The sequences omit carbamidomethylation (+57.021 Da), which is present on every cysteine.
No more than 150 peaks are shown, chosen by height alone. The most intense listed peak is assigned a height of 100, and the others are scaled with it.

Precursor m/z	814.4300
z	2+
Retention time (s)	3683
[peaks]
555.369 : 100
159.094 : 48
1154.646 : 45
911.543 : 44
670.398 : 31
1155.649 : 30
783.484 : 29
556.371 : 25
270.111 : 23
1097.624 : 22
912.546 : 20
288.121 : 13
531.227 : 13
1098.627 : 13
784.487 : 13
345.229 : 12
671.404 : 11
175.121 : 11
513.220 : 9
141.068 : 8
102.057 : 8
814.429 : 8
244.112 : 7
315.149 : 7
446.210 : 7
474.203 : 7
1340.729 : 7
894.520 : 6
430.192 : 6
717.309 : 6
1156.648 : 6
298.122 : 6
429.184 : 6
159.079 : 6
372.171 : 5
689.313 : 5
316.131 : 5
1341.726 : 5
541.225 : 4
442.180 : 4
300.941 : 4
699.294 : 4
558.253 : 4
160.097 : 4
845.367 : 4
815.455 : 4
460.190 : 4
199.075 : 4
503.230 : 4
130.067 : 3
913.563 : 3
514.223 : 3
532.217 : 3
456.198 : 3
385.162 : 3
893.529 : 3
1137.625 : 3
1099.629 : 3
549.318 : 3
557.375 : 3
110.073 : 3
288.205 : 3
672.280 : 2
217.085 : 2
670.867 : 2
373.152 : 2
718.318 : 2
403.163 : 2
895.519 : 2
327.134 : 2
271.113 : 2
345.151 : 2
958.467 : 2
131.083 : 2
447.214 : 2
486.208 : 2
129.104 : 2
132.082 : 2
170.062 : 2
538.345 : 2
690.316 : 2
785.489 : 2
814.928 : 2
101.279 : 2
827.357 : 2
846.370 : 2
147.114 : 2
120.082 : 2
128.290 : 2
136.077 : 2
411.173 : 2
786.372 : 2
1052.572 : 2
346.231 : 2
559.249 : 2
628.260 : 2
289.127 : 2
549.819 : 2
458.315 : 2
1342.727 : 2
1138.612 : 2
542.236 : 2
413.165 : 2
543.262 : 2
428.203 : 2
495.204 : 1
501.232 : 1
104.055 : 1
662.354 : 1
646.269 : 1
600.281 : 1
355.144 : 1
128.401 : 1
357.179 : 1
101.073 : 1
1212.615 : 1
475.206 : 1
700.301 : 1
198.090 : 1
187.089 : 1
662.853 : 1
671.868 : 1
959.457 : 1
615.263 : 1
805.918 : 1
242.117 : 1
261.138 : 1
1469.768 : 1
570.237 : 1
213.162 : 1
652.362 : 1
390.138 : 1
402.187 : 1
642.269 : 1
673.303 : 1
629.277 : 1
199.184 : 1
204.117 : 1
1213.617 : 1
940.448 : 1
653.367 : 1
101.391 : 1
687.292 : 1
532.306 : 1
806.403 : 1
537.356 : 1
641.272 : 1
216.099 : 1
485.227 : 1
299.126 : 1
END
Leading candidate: ASEWGWQIDPLGLR
How sure: 99%
Molecular formula: C75H110N20O21; Bond coverage: 12 of 13; Observed mass: 1626.845 Da
Fragment assignments: 101.073 [Imm-Q] | 102.057 [Imm-E] | 131.083 [a2] | 141.068 [b2-H2O] | 159.079 [b2] | 159.094 [Imm-W] | 160.097 [Imm-W+i] | 175.121 [y1] | 199.075 [internal SE-H2O] | 217.085 [internal SE] | 244.112 [internal WG] | 270.111 [b3-H2O] | 271.113 [b3-H2O+i] | 288.121 [b3] | 288.205 [y2] | 289.127 [b3+i] | 298.122 [internal EW-H2O] | 299.126 [internal EW-H2O+i] | 315.149 [internal WQ] | 316.131 [internal EW] | 345.229 [y3] | 346.231 [y3+i] | 357.179 [internal QID] | 372.171 [internal GWQ] | 403.163 [internal SEW] | 430.192 [internal WGW] | 446.210 [a4] | 447.214 [a4+i] | 456.198 [b4-H2O] | 458.315 [y4] | 460.190 [internal SEWG] | 474.203 [b4] | 475.206 [b4+i] | 503.230 [a5] | 513.220 [b5-H2O] | 514.223 [b5-H2O+i] | 531.227 [b5] | 538.345 [y5-NH3] | 543.262 [internal WQID] | 549.318 [y9²⁺] | 549.819 [y9²⁺+i] | 555.369 [y5] | 556.371 [y5+i] | 557.375 [y5+2i] | 558.253 [internal WGWQ] | 662.354 [y11-NH3²⁺] | 662.853 [y11-NH3²⁺+i] | 670.398 [y6] | 670.867 [y11²⁺] | 671.404 [y6+i] | 689.313 [a6] | 690.316 [a6+i] | 699.294 [b6-H2O] | 700.301 [b6-H2O+i] | 717.309 [b6] | 718.318 [b6+i] | 783.484 [y7] | 784.487 [y7+i] | 785.489 [y7+2i] | 805.918 [precursor-NH3²⁺] | 814.429 [precursor²⁺] | 814.928 [precursor²⁺+i] | 827.357 [b7-H2O] | 845.367 [b7] | 846.370 [b7+i] | 893.529 [y8-H2O] | 894.520 [y8-NH3] | 895.519 [y8-NH3+i] | 911.543 [y8] | 912.546 [y8+i] | 940.448 [b8-H2O] | 1097.624 [y9] | 1098.627 [y9+i] | 1099.629 [y9+2i] | 1137.625 [y10-NH3] | 1154.646 [y10] | 1155.649 [y10+i] | 1156.648 [y10+2i] | 1340.729 [y11] | 1341.726 [y11+i] | 1342.727 [y11+2i] | 1469.768 [y12]

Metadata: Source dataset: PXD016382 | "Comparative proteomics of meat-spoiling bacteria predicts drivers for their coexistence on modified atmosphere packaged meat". Conditions of this sample: material: bacterial cells; medium: meat simulation medium; time: exponential growth phase. Protein digestion was performed with trypsin. Which instrument and fragmentation? Q Exactive HF-X and HCD.